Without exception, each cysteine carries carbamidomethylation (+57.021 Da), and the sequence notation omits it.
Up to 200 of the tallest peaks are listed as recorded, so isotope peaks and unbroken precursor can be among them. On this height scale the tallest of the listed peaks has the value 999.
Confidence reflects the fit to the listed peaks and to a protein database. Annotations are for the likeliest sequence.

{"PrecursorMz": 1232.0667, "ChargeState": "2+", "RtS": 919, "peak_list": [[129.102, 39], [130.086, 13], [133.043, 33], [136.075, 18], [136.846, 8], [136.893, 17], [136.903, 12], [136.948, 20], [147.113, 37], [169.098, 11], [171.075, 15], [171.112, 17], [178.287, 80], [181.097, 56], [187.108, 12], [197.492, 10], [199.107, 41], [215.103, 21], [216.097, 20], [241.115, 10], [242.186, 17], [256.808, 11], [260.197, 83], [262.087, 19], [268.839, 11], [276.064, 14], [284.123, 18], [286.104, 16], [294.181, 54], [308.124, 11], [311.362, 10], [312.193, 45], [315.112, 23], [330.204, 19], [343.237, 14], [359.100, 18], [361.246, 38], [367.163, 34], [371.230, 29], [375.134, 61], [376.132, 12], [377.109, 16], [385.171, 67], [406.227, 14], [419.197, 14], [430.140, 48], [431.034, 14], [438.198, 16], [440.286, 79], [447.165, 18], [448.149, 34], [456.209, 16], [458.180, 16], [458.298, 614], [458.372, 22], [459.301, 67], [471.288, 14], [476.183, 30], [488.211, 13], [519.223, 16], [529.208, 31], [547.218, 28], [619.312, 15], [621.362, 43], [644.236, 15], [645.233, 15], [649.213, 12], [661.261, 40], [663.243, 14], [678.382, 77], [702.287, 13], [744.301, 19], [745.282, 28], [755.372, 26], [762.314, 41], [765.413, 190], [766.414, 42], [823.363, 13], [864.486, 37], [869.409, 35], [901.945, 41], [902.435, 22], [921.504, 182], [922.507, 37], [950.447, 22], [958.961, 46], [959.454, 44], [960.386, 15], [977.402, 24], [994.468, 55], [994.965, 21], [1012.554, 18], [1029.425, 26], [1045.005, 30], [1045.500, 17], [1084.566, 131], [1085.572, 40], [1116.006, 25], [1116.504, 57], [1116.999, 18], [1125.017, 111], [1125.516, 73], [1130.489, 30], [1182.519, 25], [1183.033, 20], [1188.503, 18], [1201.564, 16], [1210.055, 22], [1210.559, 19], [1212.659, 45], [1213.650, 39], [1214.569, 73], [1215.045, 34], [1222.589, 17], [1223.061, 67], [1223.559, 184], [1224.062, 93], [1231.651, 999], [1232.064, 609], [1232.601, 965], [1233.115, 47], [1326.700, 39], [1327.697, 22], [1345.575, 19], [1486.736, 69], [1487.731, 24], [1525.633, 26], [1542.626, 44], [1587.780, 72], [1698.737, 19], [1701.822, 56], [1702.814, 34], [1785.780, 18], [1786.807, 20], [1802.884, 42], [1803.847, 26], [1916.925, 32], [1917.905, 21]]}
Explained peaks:
147.11 → y1
260.20 → y2
361.25 → y3
458.30 → y4
621.36 → y5
678.38 → y6
765.41 → y7
864.49 → y8
921.50 → y9
1084.57 → y10
1212.66 → y11
1326.70 → y12
1486.74 → y13
1587.78 → y14
1701.82 → y15
1802.88 → y16
901.95 → y16^2+
1916.93 → y17
958.96 → y17^2+
994.47 → y18^2+
1045.01 → y19^2+
1125.02 → y20^2+
1182.52 → y21^2+
215.10 → b2
375.13 → b3
476.18 → b4
547.22 → b5
661.26 → b6
762.31 → b7
977.40 → b9
1542.63 → b13
1698.74 → b15
1785.78 → b16
129.10 → y1-H2O
130.09 → y1-NH3
242.19 → y2-H2O
343.24 → y3-H2O
440.29 → y4-H2O
950.45 → y17-NH3^2+
1116.01 → y20-H2O^2+
1116.50 → y20-NH3^2+
529.21 → b5-H2O
644.24 → b6-NH3
744.30 → b7-H2O
745.28 → b7-NH3
960.39 → b9-NH3
187.11 → a2
519.22 → a5
1223.06 → prec-H2O^2+
1223.56 → prec-NH3^2+
1232.06 → prec^2+
171.11 → PT-CO internal
181.10 → PT-H2O internal
199.11 → PT internal
216.10 → NT internal
262.09 → CT internal
276.06 → DC internal
294.18 → PTL-H2O internal
308.12 → SGY internal
312.19 → PTL internal
447.17 → CTAN internal
448.15 → DCTA internal
133.04 → C(cam) immonium
136.08 → Y immonium
459.30 → y4 M+1
766.41 → y7 M+1
922.51 → y9 M+1
994.97 → y18^2+ M+1
1045.50 → y19^2+ M+1
1085.57 → y10 M+1
1117.00 → y20-NH3^2+ M+1
1125.52 → y20^2+ M+1
1224.06 → prec-NH3^2+ M+1
1327.70 → y12 M+1
1487.73 → y13 M+1
1702.81 → y15 M+1
Leading candidate: VDCTANTNTCNKYGVSGYPTLK, 99%
Modifications: only the fixed ones
Chemical formula: C103H163N29O37S2
Monoisotopic mass: 2462.1206 Da
Mass error: -0.7 ppm
Explained intensity: 58%
Bond coverage: 21 of 21
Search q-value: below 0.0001
Taxon: Mus musculus
Order not fixed by the main ion series: none

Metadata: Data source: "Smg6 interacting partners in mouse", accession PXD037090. The sample was taken from Mus musculus. The sample: material: chromatoid body from testis; genotype: control (Smg6 floxed, Ngn3-Cre negative); extract: DDX4 immunoprecipitation (chromatoid body isolation). The enzyme used for digestion was trypsin. Mass spectrometer: LTQ Orbitrap Elite. Fragmentation method: HCD.